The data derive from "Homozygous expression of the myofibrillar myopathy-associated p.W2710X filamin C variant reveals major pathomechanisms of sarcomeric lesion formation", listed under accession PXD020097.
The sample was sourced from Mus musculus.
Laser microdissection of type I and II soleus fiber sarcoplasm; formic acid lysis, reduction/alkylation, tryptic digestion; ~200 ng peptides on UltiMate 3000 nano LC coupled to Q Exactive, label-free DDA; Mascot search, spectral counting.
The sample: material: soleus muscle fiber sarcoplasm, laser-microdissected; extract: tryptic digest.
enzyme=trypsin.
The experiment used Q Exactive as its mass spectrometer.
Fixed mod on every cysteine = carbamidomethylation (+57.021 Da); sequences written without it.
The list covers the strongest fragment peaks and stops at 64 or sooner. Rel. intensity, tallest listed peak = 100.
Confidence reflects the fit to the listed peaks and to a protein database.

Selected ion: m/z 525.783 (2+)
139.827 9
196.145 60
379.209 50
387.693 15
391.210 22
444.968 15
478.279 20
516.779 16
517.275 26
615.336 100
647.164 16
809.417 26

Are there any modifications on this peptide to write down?
No modifications to list.

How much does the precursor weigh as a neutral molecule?
Evaluating 2 × (m/z − 1.00728) gives 1049.551 Da.

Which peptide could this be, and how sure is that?
  QLGHHVGFR, probability 99%

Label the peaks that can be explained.
  379.21 y3
  478.28 y4
  615.34 y5
  809.42 y7
  516.78 p-H2O²⁺
  517.28 p-NH3²⁺

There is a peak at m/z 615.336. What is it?
m/z: 615.336 | Ion: y5 | Description: the last 5 residues (HVGFR), charge 1+